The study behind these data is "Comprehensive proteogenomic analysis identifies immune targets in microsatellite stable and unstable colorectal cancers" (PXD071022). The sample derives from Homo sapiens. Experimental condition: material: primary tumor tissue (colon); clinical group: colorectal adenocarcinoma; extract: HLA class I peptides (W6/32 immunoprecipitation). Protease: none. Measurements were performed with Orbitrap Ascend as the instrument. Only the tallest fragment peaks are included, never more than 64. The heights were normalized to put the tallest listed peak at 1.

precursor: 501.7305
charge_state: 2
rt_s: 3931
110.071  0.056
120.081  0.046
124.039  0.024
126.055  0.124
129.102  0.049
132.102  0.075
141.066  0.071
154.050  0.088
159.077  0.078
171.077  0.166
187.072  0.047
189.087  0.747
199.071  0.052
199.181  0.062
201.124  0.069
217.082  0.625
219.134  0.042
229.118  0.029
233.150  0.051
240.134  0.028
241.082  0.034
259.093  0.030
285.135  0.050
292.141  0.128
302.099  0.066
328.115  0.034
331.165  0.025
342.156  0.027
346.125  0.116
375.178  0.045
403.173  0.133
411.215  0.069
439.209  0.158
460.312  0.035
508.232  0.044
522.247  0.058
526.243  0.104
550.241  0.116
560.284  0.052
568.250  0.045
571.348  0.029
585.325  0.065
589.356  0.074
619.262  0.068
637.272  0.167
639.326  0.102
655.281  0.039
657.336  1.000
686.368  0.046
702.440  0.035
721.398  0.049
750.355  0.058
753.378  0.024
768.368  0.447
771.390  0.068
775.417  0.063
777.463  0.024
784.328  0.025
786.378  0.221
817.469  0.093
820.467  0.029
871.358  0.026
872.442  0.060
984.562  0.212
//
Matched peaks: {"y(1) +L": 132.102, "y(2) +S": 219.134, "y(5) +GHF": 560.284, "y(6) +P": 657.336, "y(7) +E": 786.378, "b(2) +SE": 217.082, "b(3) +E": 346.125, "b(7)": 784.328, "b(8) +S": 871.358, "y(2)-18": 201.124, "y(6)-18": 639.326, "y(7)-18": 768.368, "b(2)-18": 199.071, "b(3)-18": 328.115, "a(2)": 189.087, "int. EE-18": 241.082, "int. EE": 259.093, "int. HF": 285.135, "int. PGH": 292.141, "int. GHF": 342.156, "int. PGHF": 439.209, "int. PGHFS": 526.243, "immonium H": 110.071, "immonium F": 120.081}
Sequence: SEEPGHFSL
Estimated confidence: confident, 99%
PTMs: none
Calculated mass: 1001.4454 Da
Matched intensity: 62%
Cleavages seen: 5 of 8
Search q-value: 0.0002
Protein: Basement membrane-specific heparan sulfate proteoglycan core protein (HSPG2, P98160)
Protein's organism: Homo sapiens
Order not shown by the fragments: S1-E2, G5-F7
Likely interfering peptide: GEDLEKVTL [z=2] - b(2) 187.072, y(2) 233.150, b(3) 302.099, y(4) 460.312, y(5) 589.356, y(6) 702.440, b(7) 771.390, y(7) 817.469, b(8) 872.442